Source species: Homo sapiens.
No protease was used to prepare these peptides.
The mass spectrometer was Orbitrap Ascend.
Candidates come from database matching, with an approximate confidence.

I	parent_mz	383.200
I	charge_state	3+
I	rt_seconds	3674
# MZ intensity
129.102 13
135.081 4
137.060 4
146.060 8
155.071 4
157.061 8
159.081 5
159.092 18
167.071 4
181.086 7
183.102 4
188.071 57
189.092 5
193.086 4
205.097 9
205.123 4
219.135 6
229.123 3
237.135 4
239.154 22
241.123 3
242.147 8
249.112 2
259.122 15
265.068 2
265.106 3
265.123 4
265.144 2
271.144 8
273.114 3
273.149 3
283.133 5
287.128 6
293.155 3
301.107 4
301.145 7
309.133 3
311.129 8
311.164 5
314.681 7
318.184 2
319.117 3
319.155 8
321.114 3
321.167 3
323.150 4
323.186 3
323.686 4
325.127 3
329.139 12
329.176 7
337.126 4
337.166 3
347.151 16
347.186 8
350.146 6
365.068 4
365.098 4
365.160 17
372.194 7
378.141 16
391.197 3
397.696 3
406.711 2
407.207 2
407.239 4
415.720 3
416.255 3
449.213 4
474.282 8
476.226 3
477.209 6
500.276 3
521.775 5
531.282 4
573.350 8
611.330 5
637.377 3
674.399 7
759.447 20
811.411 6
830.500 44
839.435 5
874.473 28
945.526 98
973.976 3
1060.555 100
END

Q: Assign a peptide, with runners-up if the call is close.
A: SDDRTVRIW (high)

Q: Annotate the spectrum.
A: 1060.555 -> y8, 945.526 -> y7, 830.500 -> y6, 159.092 -> immonium W, 205.097 -> y1, 474.282 -> y3, 573.350 -> y4, 674.399 -> y5, 521.775 -> y8-H2O^2, 407.239 -> y6-NH3^2, 318.184 -> y2

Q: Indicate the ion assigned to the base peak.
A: What appears at m/z 1060.555 is y8, namely the last 8 residues (DDRTVRIW), charge 1+.

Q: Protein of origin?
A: Probable cytosolic iron-sulfur protein assembly protein CIAO1 (CIAO1, O76071), residues 213 to 221.